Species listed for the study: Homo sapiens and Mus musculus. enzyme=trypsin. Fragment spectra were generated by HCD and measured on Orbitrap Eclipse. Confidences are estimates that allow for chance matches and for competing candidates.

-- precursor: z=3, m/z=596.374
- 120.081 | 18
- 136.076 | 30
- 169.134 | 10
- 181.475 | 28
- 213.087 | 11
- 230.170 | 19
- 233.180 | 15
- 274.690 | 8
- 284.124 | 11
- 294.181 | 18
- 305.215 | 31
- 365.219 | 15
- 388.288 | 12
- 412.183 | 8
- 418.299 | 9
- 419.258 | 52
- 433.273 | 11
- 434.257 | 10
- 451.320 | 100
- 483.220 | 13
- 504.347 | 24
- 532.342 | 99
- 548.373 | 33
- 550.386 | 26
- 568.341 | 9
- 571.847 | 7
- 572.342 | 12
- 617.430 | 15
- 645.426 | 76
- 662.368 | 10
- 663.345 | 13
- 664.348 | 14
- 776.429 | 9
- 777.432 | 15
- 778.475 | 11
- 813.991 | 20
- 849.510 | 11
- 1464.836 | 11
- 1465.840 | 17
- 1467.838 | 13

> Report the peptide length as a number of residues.
Length: 12 residues.

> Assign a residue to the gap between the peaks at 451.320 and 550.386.
Between the peaks lies a gap of 99.066, matching valine (V), for which the residue mass is 99.068.

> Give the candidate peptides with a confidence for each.
(+304.21)-NLIPPVAGGNVK(+304.21) (secure)

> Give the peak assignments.
451.320 (y1); 532.342 (b2); 645.426 (b3); 419.258 (b1); 305.215 (tag ion); 550.386 (y2); 504.347 (a2); 294.181 (PPV internal); 365.219 (PPVA internal); 617.430 (a3); 849.510 (y6); 778.475 (y5); 571.847 (y9 2+)

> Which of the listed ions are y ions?
y1, y2, y5, y6 and y9.

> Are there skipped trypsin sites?
Missed sites: 0.

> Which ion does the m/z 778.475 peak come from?
The annotation at m/z 778.475 is y5, which stands for the last 5 residues (GGNVK), charge 1+.